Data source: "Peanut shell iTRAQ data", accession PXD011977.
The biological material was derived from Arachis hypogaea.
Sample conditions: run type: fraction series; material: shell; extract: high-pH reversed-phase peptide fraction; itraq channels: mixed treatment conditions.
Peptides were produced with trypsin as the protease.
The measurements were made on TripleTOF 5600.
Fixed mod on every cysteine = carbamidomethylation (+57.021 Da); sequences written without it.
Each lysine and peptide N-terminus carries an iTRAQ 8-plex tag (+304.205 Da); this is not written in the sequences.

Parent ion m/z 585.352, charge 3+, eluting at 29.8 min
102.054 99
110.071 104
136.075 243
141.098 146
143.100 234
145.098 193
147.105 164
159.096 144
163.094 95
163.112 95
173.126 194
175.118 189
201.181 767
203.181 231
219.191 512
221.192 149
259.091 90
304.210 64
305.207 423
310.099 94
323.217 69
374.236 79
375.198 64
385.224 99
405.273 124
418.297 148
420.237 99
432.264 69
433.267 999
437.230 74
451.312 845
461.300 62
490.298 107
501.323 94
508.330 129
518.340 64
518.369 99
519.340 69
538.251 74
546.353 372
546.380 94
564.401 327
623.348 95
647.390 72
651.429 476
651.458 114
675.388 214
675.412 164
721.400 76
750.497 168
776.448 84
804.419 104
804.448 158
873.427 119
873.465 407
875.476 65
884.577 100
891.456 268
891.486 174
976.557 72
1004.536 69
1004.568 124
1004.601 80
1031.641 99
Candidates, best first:
1) QIEESLVSLK [0.99]
Mods: only the fixed ones | Calculated mass: 1753.0447 Da | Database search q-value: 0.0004 | Measured neutral mass: 1753.034 Da
Peak assignments: 102.054 is imm E, 405.273 is a1, 433.267 is b1, 451.312 is y1, 518.369 is a2, 546.353 is b2, 564.401 is y2, 647.390 is a3, 651.429 is y3, 675.388 is b3, 750.497 is y4, 804.448 is b4, 873.465 is b5-H2O, 891.486 is b5, 976.557 is a6, 1004.568 is b6